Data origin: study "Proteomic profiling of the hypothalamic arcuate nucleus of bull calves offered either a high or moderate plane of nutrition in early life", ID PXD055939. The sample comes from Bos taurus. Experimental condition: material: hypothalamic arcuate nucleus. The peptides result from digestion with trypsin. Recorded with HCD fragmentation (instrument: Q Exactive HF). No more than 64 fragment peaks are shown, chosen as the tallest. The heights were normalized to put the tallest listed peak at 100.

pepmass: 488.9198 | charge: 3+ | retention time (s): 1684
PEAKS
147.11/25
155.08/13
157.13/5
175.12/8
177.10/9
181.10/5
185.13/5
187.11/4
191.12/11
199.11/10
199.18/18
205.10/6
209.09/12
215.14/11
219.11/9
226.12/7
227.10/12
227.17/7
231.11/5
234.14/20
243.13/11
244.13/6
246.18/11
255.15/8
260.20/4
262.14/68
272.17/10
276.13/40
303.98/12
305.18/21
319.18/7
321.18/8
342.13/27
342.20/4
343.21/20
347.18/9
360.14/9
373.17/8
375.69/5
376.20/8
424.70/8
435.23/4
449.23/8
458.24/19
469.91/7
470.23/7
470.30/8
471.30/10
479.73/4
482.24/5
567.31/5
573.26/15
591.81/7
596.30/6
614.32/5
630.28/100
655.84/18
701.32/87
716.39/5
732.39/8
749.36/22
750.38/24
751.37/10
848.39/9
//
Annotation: 147.11 -> y1+ +K | 234.14 -> y2+ +S | 732.39 -> y6+ | 435.23 -> y7++ +H | 591.81 -> y10++ +ALE | 655.84 -> y12++ +GA | 469.91 -> y13+++ +P | 155.08 -> b2+ +GP | 596.30 -> b7+
Candidate: GPGAALEHQQEISK
Posterior probability: 0.90
Modified residues: none
Explained intensity: 12%
From protein: Serine/threonine-protein kinase MRCK beta (CDC42BPB, E1BP72)
Residues: 672-685
Organism: Bos taurus
Stretches of unproven order: G3-A4, A5-E7, Q9-I12